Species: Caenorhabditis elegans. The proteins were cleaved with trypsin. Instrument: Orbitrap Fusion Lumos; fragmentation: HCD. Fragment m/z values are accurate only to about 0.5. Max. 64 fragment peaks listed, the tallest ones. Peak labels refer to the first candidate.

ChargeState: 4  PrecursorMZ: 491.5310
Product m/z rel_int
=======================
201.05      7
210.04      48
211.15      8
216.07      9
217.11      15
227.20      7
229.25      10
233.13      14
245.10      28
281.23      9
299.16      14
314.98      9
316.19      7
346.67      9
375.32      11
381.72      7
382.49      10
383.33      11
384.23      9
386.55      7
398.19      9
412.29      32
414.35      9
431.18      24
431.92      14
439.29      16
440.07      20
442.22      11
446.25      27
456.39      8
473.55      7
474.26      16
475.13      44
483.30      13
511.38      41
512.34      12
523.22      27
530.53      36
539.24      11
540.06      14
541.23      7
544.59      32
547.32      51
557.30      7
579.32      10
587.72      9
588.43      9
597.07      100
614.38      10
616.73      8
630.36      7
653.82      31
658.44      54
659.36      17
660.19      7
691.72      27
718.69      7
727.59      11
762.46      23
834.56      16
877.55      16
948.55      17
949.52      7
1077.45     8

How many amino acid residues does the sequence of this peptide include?
The peptide is 17 residues long.

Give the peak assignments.
| m/z | ion |
|---|---|
| 431.18 | y3 +QKR |
| 762.46 | y6 +AFL |
| 381.72 | y6++ |
| 877.55 | y7 +D |
| 439.29 | y7++ |
| 948.55 | y8 +A |
| 475.13 | y8++ |
| 1077.45 | y9 +E |
| 539.24 | y9++ |
| 597.07 | y10++ +D |
| 653.82 | y11++ +I |
| 299.16 | b3 +KGL |
| 412.29 | b4 +I |
| 511.38 | b5 +V |
| 658.44 | b6 +F |
| 386.55 | b7++ +I |
| 530.53 | y9-H2O++ |
| 281.23 | b3-H2O |
| 630.36 | a6 |
| 512.34 | b5 isotope |
| 659.36 | b6 isotope |
| 949.52 | y8 isotope |

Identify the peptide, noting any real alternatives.
KGLIVFIDEADAFLQKR (99%)